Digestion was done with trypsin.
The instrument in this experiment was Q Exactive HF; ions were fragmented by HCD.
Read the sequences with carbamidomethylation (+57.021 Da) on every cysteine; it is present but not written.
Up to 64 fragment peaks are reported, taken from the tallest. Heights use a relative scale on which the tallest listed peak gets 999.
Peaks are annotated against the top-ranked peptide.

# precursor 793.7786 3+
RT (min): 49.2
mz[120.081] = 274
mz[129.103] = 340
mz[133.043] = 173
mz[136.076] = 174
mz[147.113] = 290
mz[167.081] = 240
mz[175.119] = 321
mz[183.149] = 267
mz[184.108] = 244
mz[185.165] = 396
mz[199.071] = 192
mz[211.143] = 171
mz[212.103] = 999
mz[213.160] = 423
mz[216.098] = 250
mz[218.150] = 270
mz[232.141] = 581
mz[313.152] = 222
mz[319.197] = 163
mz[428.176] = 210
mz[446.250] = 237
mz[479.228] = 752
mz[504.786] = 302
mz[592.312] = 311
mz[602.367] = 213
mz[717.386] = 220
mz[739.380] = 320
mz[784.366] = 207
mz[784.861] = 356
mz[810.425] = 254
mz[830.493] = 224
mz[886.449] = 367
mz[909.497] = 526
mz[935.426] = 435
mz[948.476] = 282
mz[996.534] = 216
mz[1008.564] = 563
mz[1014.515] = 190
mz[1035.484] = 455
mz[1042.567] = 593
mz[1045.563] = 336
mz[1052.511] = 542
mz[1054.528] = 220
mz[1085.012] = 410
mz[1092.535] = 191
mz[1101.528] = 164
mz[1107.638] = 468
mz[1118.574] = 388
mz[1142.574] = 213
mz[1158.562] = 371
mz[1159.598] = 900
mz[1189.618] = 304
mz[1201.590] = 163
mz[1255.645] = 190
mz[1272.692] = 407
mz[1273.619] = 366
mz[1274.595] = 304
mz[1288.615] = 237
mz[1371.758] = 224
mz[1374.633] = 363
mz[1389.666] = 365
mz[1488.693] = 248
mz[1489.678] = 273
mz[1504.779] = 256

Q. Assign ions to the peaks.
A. 133.043 = Imm-C(cam), 175.119 = y1, 232.141 = y2, 446.250 = b8-H2O^2, 504.786 = b9^2, 602.367 = y5, 717.386 = y6, 810.425 = b7, 909.497 = b8, 1008.564 = b9, 1045.563 = y9, 1107.638 = b10, 1142.574 = y10-NH3, 1159.598 = y10, 1272.692 = y11, 1371.758 = y12

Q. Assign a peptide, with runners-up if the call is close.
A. RPVPLCSVVVINSQLDKLEGR
Reliability: 99%
Alternative assignments: none in contention